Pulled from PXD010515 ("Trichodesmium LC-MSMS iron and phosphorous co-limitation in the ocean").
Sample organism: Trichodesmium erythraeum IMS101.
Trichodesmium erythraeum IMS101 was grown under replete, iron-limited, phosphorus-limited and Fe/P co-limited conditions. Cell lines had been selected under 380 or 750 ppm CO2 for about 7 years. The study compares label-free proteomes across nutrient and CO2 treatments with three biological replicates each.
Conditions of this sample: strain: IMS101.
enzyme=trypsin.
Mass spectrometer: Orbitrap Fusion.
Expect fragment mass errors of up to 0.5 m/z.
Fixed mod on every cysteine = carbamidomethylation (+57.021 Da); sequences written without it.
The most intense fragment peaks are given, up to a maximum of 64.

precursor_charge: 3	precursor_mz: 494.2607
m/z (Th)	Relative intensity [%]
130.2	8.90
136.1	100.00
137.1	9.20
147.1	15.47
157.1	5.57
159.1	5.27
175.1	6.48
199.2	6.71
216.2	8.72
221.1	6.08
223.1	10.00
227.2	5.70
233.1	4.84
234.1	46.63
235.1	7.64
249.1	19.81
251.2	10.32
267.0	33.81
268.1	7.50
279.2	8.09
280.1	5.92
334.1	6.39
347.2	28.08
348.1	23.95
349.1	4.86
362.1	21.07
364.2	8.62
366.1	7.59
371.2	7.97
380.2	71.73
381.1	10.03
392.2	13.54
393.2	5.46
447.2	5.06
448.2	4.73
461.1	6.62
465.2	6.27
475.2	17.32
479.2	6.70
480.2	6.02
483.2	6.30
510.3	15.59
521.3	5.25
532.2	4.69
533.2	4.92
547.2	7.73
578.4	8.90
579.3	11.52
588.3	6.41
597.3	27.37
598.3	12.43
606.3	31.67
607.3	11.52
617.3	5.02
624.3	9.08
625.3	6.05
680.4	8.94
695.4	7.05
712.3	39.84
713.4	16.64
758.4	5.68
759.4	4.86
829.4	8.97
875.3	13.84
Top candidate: EHILLYDSYLSK
Posterior probability: 99%
Monoisotopic mass: 1479.7609 Da
Explained intensity: 66%
Backbone bonds with an ion: 9 of 11
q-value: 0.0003
Species: Trichodesmium erythraeum
Measured neutral mass: 1479.760 Da
Peak annotations:
136.1,immonium Y
147.1,y1
234.1,y2
249.1,b2-H2O
267.0,b2
347.2,y3
362.1,b3-H2O
380.2,b3
381.1,b3 isotope
465.2,a4
475.2,b4-H2O
510.3,y4
578.4,a5
579.3,y5-H2O
588.3,b5-H2O
597.3,y5
598.3,y5 isotope
606.3,b5
607.3,b5 isotope
624.3,b10²⁺
712.3,y6
713.4,y6 isotope
875.3,y7